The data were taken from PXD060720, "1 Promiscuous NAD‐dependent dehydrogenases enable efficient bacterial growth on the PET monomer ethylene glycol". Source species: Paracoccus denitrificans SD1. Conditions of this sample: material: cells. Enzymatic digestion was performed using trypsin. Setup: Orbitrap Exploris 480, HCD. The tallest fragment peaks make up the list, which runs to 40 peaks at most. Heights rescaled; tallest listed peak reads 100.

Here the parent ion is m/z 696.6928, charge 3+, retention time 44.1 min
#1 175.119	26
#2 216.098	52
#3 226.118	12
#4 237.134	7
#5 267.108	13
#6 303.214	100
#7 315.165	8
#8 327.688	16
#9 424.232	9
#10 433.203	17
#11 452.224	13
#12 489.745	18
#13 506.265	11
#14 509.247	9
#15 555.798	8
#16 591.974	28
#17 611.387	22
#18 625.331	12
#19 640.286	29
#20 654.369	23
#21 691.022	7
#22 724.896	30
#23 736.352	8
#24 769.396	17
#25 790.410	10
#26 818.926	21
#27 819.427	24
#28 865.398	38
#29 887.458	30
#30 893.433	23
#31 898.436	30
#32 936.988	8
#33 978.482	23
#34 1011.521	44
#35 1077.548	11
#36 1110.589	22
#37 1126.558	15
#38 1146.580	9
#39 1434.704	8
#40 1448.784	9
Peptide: SQVHGMPQIVLEDHVDKR (0.99)
Modified residues: none
Formula: C89H146N28O28S
Monoisotopic mass: 2087.0582 Da
Share of listed intensity explained: 90%
Cleavages seen: 13 of 17
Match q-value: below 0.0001
Species: Paracoccus denitrificans
Neutral mass: 2087.057 Da
Assignments:
- 175.119: y1+
- 216.098: b2+
- 226.118: internal PQ
- 237.134: internal VH
- 303.214: y2+
- 315.165: b3+
- 327.688: y5++
- 424.232: a4+
- 433.203: b8++
- 452.224: b4+
- 489.745: b9++
- 506.265: y8++
- 509.247: b5+
- 555.798: y9++
- 591.974: y15+++
- 640.286: b6+
- 654.369: y5+
- 691.022: precursor-NH3+++
- 724.896: y12++
- 769.396: y6+
- 790.410: y13++
- 818.926: y14++
- 819.427: y14++ M+1
- 865.398: b8+
- 887.458: y15++
- 893.433: b16++
- 898.436: y7+
- 936.988: y16++
- 978.482: b9+
- 1011.521: y8+
- 1077.548: b10+
- 1110.589: y9+
- 1434.704: b13+
- 1448.784: y12+